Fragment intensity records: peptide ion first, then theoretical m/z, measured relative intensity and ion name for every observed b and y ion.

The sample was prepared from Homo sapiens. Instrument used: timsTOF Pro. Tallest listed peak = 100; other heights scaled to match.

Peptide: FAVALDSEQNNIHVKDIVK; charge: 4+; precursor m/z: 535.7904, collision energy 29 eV
219.1128 90 b2
318.1812 66 b3
359.2653 47 y3
389.2183 73 b4
474.2922 36 y4
533.3244 46 y9 2+
590.3458 100 y10 2+
602.3872 76 y5
654.3751 42 y11 2+
701.4556 51 y6
704.3614 81 b7
762.4125 53 y13 2+
838.5145 52 y7
951.5986 42 y8
1179.6844 22 y10

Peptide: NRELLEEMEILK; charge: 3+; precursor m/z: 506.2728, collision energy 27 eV
373.2809 28 y3
400.1939 47 b3
502.3235 13 y4
513.2780 100 b4
626.3621 58 b5
629.3108 49 b10 2+
633.3640 17 y5
755.4046 18 b6
762.4066 51 y6
884.4472 18 b7
891.4492 23 y7

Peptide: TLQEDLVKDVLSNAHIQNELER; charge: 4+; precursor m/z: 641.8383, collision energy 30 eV
215.1390 39 b2
304.1616 23 y2
343.1976 22 b3
417.2456 24 y3
451.2405 23 y7 2+
472.2402 8 b4
519.7700 100 y8 2+
521.7744 27 b9 2+
546.2882 6 y4
555.2885 50 y9 2+
571.3086 13 b10 2+
587.2672 18 b5
612.3100 48 y10 2+
655.8260 52 y11 2+
660.3311 36 y5
671.3666 17 b12 2+
700.3512 22 b6
712.3680 69 y12 2+
728.3881 15 b13 2+
761.9023 47 y13 2+
763.9067 17 b14 2+
788.3897 51 y6
799.4196 20 b7
819.4157 61 y14 2+
883.4632 24 y15 2+
901.4738 33 y7
927.5146 23 b8
932.9974 16 y16 2+
989.5394 17 y17 2+
1038.5327 11 y8
1042.5415 14 b9
1047.0529 23 y18 2+
1109.5698 27 y9
1111.5742 23 y19 2+
1141.6100 19 b10
1223.6127 13 y10
1310.6448 26 y11
1522.7972 9 y13

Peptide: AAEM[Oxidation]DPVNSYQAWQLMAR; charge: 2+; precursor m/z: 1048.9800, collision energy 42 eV
377.1966 100 y3
419.1595 94 b4
490.2806 88 y4
534.1865 74 b5
618.3392 40 y5
730.3076 68 b7
804.4185 91 y6
844.3505 83 b8
875.4556 55 y7
1003.5142 64 y8
1094.4459 43 b10
1253.6095 26 y10
1563.7737 74 y13

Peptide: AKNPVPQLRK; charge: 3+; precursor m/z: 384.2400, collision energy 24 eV
303.2139 21 y2
304.1818 47 b6 2+
321.2083 29 y5 2+
368.2110 44 b7 2+
416.2980 54 y3
510.3035 32 b5
544.3566 24 y4
607.3562 32 b6
641.4093 100 y5
740.4777 33 y6

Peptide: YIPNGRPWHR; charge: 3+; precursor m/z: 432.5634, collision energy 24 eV
404.7199 53 y6 2+
461.7414 29 y7 2+
498.2572 32 y3
510.2677 100 y8 2+
566.8098 53 y9 2+
595.3099 64 y4